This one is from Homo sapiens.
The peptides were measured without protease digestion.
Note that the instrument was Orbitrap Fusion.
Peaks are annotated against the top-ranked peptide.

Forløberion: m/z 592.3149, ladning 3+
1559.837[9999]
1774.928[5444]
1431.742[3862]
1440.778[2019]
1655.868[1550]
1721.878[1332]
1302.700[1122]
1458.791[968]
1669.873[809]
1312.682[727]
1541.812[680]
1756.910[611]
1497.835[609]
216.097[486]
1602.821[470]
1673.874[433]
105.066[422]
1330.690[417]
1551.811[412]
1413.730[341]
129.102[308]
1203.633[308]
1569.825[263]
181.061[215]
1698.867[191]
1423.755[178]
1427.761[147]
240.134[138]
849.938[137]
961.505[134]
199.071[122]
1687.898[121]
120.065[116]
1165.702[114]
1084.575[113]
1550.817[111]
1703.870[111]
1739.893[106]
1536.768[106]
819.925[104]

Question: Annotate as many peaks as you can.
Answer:
* 120.065 = y1
* 961.505 = y8
* 1203.633 = y10
* 1302.700 = y11
* 1431.742 = y12
* 1559.837 = y13
* 1687.898 = y14
* 216.097 = b2
* 1427.761 = b12
* 1655.868 = b14
* 1413.730 = y12-18
* 1669.873 = y14-18
* 199.071 = b2-17
* 819.925 = b14-17(2+)
* 1774.928 = p

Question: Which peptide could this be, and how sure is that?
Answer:
1) SQKEVLERTRAELDT | very strong

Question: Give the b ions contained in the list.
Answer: b2, b12 and b14.

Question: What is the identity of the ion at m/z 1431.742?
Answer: At m/z 1431.742: y12, corresponding to the last 12 residues (EVLERTRAELDT), charge 1+.

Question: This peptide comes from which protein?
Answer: HLA class II histocompatibility antigen, DQ beta 1 chain (HLA-DQB1, P01920), residues 95 to 109.